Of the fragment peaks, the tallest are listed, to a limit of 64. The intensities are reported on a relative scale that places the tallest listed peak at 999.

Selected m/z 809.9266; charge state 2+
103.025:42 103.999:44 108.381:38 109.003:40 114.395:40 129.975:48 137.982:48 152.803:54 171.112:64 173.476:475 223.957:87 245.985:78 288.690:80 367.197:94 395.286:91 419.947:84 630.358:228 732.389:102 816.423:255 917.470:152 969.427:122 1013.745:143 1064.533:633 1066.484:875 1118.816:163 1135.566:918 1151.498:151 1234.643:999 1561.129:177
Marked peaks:
y6 630.358
y8 816.423
y9 917.470
y10 1064.533
y11 1135.566
y12 1234.643
b4-H2O 367.197
a2 171.112
Suggested sequence: TPSVVAFTADGERLVG, probability 0.90
Precursor mass error: +1.5 ppm
Share of listed intensity explained: 53%
Bonds covered: 6 of 15
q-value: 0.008
Protein: Stress-70 protein, mitochondrial (HSPA9, P38646)
Taxon: Homo sapiens
Order not fixed by the main ion series: T1-V4, A9-D10, G11-G16

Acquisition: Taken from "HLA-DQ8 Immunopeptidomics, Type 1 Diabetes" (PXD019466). Sample organism: Homo sapiens. The sample: material: B lymphoblastoid cells (EBV-transformed), HLA-DQ8 immunopurified peptides; extract: anti-HLA-DQ immunoaffinity, acid elution. No protease was added before measurement. Data were collected on Orbitrap Fusion.